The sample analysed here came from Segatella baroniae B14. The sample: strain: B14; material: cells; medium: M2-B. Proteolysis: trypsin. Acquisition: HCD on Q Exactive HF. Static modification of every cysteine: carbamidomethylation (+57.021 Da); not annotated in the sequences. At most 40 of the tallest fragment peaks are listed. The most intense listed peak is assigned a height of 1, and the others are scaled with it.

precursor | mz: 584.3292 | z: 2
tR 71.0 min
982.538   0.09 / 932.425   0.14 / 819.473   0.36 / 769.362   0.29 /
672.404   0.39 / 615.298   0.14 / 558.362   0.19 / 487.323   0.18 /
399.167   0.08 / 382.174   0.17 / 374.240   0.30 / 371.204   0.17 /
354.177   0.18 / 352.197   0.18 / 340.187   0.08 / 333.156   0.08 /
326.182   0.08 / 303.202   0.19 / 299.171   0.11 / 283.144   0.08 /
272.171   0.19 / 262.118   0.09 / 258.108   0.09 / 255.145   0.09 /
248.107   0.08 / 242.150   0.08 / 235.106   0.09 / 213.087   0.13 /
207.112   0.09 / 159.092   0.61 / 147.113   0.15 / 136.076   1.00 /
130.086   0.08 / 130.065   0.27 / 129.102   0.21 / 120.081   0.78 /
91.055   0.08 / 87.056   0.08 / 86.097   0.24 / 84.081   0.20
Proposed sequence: QLGLQYIPHV
Estimated probability: 90%
Lower-ranked matches: none close
Molecular formula: C55H86N14O14
Mass error: -0.8 ppm
Intensity explained: 21%
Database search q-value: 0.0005
Protein match: Putative lipoprotein (PBR_0087, D8DXQ4)
Protein positions: 634-643
Taxon: Segatella baroniae
Order not fixed by the main ion series: Q1-L2, L4-I7, H9-V10
Matched peaks:
86.097	imm L/I
136.076	imm Y
242.150	b2
255.145	y2
299.171	b3
352.197	y3
Looks chimeric with: KAGNPDWYFNALAGVK (3+), giving y1 147.113, y3 303.202, b4 371.204, y4 374.240, y5 487.323, y6 558.362, y7 672.404, b7 769.362, y8 819.473, b8 932.425, y9 982.538